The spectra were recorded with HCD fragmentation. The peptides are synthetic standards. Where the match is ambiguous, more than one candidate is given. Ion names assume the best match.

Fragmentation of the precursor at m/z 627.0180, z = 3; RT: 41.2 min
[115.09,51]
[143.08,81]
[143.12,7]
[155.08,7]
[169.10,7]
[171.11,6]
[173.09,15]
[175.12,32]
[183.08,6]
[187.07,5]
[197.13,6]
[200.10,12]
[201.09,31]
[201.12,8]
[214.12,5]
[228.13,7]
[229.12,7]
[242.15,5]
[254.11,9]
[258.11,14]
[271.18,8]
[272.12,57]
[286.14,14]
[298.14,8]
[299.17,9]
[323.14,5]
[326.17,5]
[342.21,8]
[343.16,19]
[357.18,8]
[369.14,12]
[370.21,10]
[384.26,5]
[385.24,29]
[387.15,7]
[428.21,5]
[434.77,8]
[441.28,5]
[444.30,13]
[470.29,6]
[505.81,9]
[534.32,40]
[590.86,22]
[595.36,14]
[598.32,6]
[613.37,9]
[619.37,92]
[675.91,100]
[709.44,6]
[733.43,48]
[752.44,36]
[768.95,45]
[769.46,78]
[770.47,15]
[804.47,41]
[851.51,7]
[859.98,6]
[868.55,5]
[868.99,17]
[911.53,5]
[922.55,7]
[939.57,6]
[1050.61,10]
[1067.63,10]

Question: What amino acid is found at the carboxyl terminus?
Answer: Arginine (R)

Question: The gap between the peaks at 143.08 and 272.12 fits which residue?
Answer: The match is glutamate (E): gap 129.04, residue mass 129.04.

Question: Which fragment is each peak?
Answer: 115.09: a2; 143.08: b2; 143.12: LG-CO internal; 171.11: LG internal; 173.09: AE-CO internal; 175.12: y1; 183.08: AE-H2O internal; 187.07: AD internal; 197.13: VP internal; 200.10: GAA internal; 201.09: AE internal; 201.12: DL-CO internal; 228.13: GLG internal; 229.12: DL internal; 242.15: LGA internal; 254.11: b3-H2O; 258.11: AAD internal; 272.12: b3; 286.14: DLG internal; 299.17: GLGA internal; 326.17: PVE internal; 343.16: b4; 357.18: ADLG internal; 385.24: y6²⁺; 387.15: EAAD internal; 434.77: y7²⁺; 444.30: y3; 470.29: y8²⁺; 505.81: y9²⁺; 534.32: y10²⁺; 590.86: y11²⁺; 595.36: PVELR internal; 619.37: y12²⁺; 675.91: y13²⁺; 733.43: y14²⁺; 752.44: y6-NH3; 768.95: y15²⁺; 804.47: y16²⁺; 851.51: y7-NH3; 859.98: y17-H2O²⁺; 868.99: y17²⁺; 922.55: y8-NH3; 939.57: y8; 1050.61: y10-NH3; 1067.63: y10

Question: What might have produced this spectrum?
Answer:
* AAEAADLGLGAAVPVELRR (confident, 99%)